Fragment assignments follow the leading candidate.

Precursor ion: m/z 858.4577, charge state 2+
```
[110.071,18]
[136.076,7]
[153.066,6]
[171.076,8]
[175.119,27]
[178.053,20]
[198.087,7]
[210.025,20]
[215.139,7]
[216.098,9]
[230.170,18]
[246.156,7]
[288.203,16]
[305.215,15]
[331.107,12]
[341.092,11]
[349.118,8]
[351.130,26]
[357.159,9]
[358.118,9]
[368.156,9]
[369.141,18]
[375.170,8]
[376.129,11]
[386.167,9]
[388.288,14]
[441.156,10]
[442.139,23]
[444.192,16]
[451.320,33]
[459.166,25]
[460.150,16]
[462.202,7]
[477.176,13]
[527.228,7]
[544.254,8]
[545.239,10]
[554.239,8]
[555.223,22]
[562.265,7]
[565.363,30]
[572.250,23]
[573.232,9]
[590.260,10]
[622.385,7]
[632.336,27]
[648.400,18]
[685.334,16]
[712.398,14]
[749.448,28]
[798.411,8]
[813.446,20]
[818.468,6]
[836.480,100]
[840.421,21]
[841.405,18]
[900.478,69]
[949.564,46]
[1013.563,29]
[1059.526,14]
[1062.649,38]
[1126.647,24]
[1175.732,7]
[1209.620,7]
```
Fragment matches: 451.320 y1 +K[+304.2071], 565.363 y2 +N, 712.398 y3 +M[+15.9949], 813.446 y4 +T, 900.478 y5 +S, 1013.563 y6 +I, 1126.647 y7 +L, 216.098 b2 +QS, 376.129 b3 +C[+57.0215], 477.176 b4 +T, 590.260 b5 +I, 648.400 y3-64, 749.448 y4-64, 836.480 y5-64, 949.564 y6-64, 1062.649 y7-64, 1175.732 y8-64, 198.087 b2-18, 358.118 b3-18, 459.166 b4-18, 460.150 b4-17, 572.250 b5-18, 573.232 b5-17, 685.334 b6-18, 798.411 b7-18, 562.265 a5, 331.107 int(SC[+57.0215]T-18), 349.118 int(SC[+57.0215]T), 357.159 int(C[+57.0215]TI-18), 375.170 int(C[+57.0215]TI), 462.202 int(SC[+57.0215]TI), 305.215 intact tag
Sequence: QSC[+57.0215]TILISTM[+15.9949]NK[+304.2071]
Estimated confidence: 99%
Runners-up: n/a
PTMs: carbamidomethylation on C3, oxidation on M10 and a TMTpro tag on K12 | Monoisotopic mass: 1714.8918 Da | Error: +5.3 ppm | Intensity explained: 60% | Measured neutral mass: 1714.901 Da | Residues whose order the peaks leave open: Q1-S2

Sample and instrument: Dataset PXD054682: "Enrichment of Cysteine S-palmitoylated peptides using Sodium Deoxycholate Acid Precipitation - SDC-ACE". Species in the dataset: Acyrthosiphon pisum and Mus musculus. The sample: material: tissue membrane protein fraction (pooled TMT mix of six tissues); tmt channels: kidney, heart, brain, liver, brown adipose tissue, white adipose tissue (2 replicates each), tissue mixture; extract: SDC-ACE enriched de-palmitoylated peptides; method: TMTpro labelling, high pH RP fractionation, Orbitrap Exploris 480, HCD; fraction: high pH fraction 05. Proteins were digested with trypsin. The fragmentation method was HCD.